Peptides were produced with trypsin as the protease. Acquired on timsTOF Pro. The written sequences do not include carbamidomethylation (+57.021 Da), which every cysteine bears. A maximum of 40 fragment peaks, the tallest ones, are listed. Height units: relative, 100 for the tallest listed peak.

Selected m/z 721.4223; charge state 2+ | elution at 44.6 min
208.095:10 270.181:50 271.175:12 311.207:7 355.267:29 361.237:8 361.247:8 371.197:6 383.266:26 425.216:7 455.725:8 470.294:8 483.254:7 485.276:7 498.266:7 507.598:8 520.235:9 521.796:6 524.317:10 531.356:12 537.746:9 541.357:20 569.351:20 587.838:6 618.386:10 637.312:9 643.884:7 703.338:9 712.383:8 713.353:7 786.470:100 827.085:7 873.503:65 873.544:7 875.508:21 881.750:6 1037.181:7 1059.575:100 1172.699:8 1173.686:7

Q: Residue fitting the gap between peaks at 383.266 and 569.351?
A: The step is 186.085; tryptophan (W) has residue mass 186.079 and matches it.

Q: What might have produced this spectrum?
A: VGLIWSPASGLTLK [0.99]

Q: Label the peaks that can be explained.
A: [(361.247, "y3"), (531.356, "y5"), (618.386, "y6"), (786.470, "y8"), (873.503, "y9"), (1059.575, "y10"), (270.181, "b3"), (383.266, "b4"), (569.351, "b5")]

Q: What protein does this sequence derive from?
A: TonB-dependent outer membrane receptor (CCNA_02792, A0A0H3CBJ1), residues 708 to 721.

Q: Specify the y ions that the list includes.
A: y3, y5, y6, y8, y9 and y10.